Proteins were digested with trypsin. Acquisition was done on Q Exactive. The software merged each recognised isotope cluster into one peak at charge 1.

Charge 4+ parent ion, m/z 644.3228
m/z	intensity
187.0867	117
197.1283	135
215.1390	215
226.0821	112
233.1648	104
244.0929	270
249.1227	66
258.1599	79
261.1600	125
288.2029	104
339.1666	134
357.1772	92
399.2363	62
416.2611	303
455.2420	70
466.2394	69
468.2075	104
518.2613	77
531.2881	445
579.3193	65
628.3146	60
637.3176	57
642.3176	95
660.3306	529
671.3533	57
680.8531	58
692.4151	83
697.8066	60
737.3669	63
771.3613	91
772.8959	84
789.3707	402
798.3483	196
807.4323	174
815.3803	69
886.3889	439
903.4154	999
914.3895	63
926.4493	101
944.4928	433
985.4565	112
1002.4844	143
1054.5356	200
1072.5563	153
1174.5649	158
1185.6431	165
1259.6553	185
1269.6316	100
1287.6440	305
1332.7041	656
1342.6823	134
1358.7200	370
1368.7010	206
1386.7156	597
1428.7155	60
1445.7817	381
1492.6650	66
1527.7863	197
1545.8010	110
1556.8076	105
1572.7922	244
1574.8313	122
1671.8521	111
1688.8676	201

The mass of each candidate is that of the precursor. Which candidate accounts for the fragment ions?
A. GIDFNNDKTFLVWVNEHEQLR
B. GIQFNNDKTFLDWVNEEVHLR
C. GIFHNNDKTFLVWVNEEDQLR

Chosen: C (GIFHNNDKTFLVWVNEEDQLR). Matched b and y ions stand at 2 for A, 2 for B and 15 for C.

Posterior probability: 99%
Peaks accounted for: {"y7": 903.4154, "b12": 1386.7156, "y5": 660.3306, "y4": 531.2881, "y7-NH3": 886.3889, "y6": 789.3707, "a12": 1358.7200, "b11": 1287.6440, "y3": 416.2611, "int(NE)": 244.0929, "b13": 1572.7922, "b12-H2O": 1368.7010, "b7": 798.3483, "a11": 1259.6553, "b10": 1174.5649, "y8": 1002.4844, "int(IF)": 261.1600, "int(NE-H2O)": 226.0821, "y8-NH3": 985.4565, "b14": 1671.8521, "y2": 288.2029, "int(IF-CO)": 233.1648, "b8": 926.4493, "b11-H2O": 1269.6316, "y5-H2O": 642.3176, "int(DQL)": 357.1772, "y6-H2O": 771.3613, "b4": 455.2420, "int(TF)": 249.1227, "y3-NH3": 399.2363}